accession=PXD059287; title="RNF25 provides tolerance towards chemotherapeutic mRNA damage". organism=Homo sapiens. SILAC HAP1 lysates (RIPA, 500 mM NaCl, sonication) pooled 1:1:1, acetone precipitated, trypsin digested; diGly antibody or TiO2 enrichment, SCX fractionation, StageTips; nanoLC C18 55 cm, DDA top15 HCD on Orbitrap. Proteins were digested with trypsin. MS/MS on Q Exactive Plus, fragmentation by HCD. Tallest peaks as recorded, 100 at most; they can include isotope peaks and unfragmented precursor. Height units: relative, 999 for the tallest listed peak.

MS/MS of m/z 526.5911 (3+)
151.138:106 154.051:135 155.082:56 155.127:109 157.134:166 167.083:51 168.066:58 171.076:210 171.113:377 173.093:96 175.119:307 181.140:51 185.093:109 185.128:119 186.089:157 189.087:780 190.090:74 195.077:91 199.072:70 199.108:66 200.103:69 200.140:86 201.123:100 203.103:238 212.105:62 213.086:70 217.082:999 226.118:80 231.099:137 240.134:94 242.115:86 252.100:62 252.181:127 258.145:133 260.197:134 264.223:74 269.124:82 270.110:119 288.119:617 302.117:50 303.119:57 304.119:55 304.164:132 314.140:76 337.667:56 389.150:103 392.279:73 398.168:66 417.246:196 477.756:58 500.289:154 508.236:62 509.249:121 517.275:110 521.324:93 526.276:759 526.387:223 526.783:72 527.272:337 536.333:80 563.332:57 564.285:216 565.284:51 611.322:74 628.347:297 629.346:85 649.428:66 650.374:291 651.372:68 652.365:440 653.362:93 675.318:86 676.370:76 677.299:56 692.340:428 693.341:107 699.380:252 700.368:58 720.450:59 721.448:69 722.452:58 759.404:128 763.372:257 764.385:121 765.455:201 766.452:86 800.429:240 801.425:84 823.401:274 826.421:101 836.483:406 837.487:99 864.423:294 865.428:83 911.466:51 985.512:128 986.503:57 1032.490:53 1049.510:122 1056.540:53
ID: GLSEAAGQTAQM[Oxidation]LER, probability 0.99
Theoretical neutral mass: 1576.7515 Da
Protein match: Chromosome-associated kinesin KIF4A (KIF4A, O95239)
Protein positions: 405-419
Taxon: Homo sapiens
Observed mass: 1576.751 Da
Order not fixed by the main ion series: G1-L2, E4-A6, G7-Q8
Annotation: 288.119 int SEA, 692.340 y5+, 171.113 b2+, 175.119 y1+, 864.423 y7+, 763.372 y6+, 699.380 y6-CH4SO+, 800.429 y7-CH4SO+, 564.285 y4+, 417.246 y3+, 258.145 b3+, 304.164 y2+, 985.512 y9-CH4SO+, 1049.510 y9+, 270.110 int SEA-H2O, 693.341 y5+ isotope, 240.134 b3-H2O+, 675.318 y5-NH3+, 801.425 y7-CH4SO+ isotope, 865.428 y7+ isotope, 200.103 int AAG, 337.667 y5-H2O++, 1056.540 y10-CH4SO+, 1032.490 y9-NH3+, 565.284 y4+ isotope